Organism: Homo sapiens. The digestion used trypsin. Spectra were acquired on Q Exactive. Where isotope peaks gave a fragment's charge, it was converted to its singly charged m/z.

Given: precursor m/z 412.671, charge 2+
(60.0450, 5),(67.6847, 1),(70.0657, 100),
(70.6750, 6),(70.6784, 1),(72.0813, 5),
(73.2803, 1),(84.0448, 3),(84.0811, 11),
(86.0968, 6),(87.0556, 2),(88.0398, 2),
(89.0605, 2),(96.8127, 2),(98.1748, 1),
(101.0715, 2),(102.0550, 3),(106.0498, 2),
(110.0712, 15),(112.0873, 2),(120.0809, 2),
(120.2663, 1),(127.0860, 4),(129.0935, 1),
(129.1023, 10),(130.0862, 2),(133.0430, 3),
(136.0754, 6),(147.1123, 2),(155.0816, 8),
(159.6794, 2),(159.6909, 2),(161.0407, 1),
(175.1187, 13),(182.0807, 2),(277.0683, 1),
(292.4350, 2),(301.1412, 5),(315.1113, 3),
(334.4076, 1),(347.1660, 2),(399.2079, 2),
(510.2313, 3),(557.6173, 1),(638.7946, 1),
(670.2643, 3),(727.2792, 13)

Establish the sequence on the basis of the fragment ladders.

The 2+ precursor at m/z 412.671 corresponds to a neutral mass of 823.327 Da.

The y ladder begins at 19.018 (water plus a proton) and is read from the C-terminus:
y1 175.1187: +156.1009 = R
y3 347.1660: +172.0473 = a gap that could be D + G
y4 510.2313: +163.0653 = Y
y5 670.2643: +160.0330 = C(+57.02)
y6 727.2792: +57.0149 = G
Step from the last y ion to MH+: 97.06 = P

Starting from a proton (1.007), the b series reads from the N-terminus:
b2 155.0816: +154.0743 = a gap that could be G + P
b3 315.1113: +160.0297 = C(+57.02)

The steps fix PGC[Carbamidomethyl]Y[gap 172.0473]R, where a mass stands for residues that they leave open.

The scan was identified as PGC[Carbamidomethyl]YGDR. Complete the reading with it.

172.0473 Da is GD, whose residues add up to 172.048.
Its calculated mass is 823.328 Da, and the precursor gives 823.327.

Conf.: 98%
Assignments:
  70.0657 imm P
  175.1187 y1
  727.2792 y6
  155.0816 b2
  136.0754 imm Y
  127.0860 a2
  315.1113 b3
  510.2313 y4
  133.0430 imm C(cam)
  670.2643 y5
  347.1660 y3
  112.0873 imm R-NH3
  88.0398 imm D